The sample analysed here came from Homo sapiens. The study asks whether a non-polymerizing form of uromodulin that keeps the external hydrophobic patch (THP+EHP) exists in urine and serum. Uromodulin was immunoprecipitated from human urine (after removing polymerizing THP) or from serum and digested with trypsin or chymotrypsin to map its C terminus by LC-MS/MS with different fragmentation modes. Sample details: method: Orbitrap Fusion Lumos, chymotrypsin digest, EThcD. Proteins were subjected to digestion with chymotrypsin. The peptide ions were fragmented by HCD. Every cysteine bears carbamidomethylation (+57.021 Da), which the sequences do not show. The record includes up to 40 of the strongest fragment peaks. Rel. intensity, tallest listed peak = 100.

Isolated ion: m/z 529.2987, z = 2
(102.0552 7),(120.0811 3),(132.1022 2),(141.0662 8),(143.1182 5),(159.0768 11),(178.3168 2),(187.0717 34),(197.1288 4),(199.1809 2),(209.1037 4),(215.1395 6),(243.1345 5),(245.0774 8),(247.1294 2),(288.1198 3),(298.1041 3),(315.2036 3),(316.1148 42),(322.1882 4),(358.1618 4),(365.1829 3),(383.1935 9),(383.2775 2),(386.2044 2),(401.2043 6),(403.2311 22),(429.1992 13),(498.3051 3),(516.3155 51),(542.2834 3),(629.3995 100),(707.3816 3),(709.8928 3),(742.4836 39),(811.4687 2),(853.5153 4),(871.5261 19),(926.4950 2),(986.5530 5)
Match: ADEIIIRDL, very strong, 99%
Modified residues: none | Calculated monoisotopic mass: 1056.5815 Da | Share of listed intensity explained: 89% | Cleavages seen: 8 of 8 | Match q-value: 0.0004 | Protein match: Uromodulin (UMOD, P07911)
Annotated peaks:
(102.0552 7) "imm(E)",(120.0811 3) "unassigned",(132.1022 2) "y1",(141.0662 8) "unassigned",(143.1182 5) "unassigned",(159.0768 11) "a2",(178.3168 2) "unassigned",(187.0717 34) "b2",(197.1288 4) "unassigned",(199.1809 2) "unassigned",(209.1037 4) "unassigned",(215.1395 6) "internal EI-CO",(243.1345 5) "internal EI",(245.0774 8) "internal DE",(247.1294 2) "y2",(288.1198 3) "a3",(298.1041 3) "b3-H2O",(315.2036 3) "y5²⁺",(316.1148 42) "b3",(322.1882 4) "unassigned",(358.1618 4) "internal DEI",(365.1829 3) "unassigned",(383.1935 9) "unassigned",(383.2775 2) "internal IIR",(386.2044 2) "y3-NH3",(401.2043 6) "a4",(403.2311 22) "y3",(429.1992 13) "b4",(498.3051 3) "y4-H2O",(516.3155 51) "y4",(542.2834 3) "b5",(629.3995 100) "y5",(707.3816 3) "unassigned",(709.8928 3) "unassigned",(742.4836 39) "y6",(811.4687 2) "b7",(853.5153 4) "y7-H2O",(871.5261 19) "y7",(926.4950 2) "b8",(986.5530 5) "y8"